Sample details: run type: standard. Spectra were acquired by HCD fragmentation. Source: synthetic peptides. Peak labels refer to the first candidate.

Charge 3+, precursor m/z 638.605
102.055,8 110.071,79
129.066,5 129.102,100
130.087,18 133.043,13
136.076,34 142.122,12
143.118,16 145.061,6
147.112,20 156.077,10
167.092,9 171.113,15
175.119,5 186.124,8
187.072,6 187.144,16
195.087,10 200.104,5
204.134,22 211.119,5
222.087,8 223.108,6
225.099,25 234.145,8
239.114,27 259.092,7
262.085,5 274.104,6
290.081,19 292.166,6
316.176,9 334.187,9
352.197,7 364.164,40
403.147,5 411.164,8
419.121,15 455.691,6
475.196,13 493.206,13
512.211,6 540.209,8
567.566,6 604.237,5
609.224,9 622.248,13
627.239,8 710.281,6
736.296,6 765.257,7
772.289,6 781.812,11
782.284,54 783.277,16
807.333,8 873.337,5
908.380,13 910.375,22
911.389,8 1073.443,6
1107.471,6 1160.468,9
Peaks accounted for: y_1 (147.11), y_2 (204.13), y_3 (364.16), y_4 (493.21), y_5 (622.25), y_6 (782.28), y_7 (910.38), y_7 2+ (455.69), y_8 (1073.44), y_9 (1160.47), y_13 2+ (781.81), b_3 (352.20), y_1-H2O (129.10), y_1-NH3 (130.09), y_2-H2O (186.12), y_4-H2O (475.20), y_5-H2O (604.24), y_6-NH3 (765.26), b_3-H2O (334.19), a_2 (187.14), int(SG) (145.06), int(GE) (187.07), int(TH-CO) (211.12), int(HS) (225.10), int(TH) (239.11), int(EE) (259.09), int(C[Carbamidomethyl]E-CO) (262.09), int(SGE) (274.10), int(C[Carbamidomethyl]E) (290.08), int(YK) (292.17), int(SGEE) (403.15), int(HSGE) (411.16), int(C[Carbamidomethyl]EE) (419.12), immonium E (102.06), immonium H (110.07), immonium C(cam) (133.04), immonium Y (136.08)
Interpretation: ITHSGEESYKC[Carbamidomethyl]EEC[Carbamidomethyl]GK [high, 99%]
Mods: carbamidomethylation on C11 and carbamidomethylation on C14 | Molecular formula: C77H120N22O31S2 | Share of listed intensity explained: 75% | Backbone bonds with an ion: 10 of 15 | Neutral mass: 1912.793 Da